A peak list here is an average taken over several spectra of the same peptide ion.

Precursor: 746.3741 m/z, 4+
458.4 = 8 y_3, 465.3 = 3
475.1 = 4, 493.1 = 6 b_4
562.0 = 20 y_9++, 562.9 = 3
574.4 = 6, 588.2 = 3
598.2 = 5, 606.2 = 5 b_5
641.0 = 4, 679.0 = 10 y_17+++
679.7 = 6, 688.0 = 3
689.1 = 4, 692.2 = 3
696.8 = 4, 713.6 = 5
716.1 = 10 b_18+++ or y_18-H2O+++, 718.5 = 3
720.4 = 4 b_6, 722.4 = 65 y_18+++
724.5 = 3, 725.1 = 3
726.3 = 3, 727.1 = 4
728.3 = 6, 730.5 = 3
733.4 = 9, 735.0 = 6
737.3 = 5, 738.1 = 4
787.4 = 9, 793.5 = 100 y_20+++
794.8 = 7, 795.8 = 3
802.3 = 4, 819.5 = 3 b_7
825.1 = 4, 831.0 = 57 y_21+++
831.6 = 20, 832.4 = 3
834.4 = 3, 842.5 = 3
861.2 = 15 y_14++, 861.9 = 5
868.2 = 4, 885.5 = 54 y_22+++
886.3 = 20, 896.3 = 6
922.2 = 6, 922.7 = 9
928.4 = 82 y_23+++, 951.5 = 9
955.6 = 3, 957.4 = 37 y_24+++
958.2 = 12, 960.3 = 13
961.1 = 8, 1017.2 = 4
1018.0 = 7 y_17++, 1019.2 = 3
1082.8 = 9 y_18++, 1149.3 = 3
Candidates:
- ISEYINVENEAPWVTDKRPPADWPR, 0.99
Calculated mass: 2981.4672 Da | Backbone bonds with an ion: 11 of 24 | Organism: Rattus norvegicus | Order not fixed by the main ion series: N9-A11, P12-D16, K17-D22, W23-R25

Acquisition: The sample under study is from Rattus norvegicus. Fragmented by CID. Fragment tolerance: 0.5 m/z.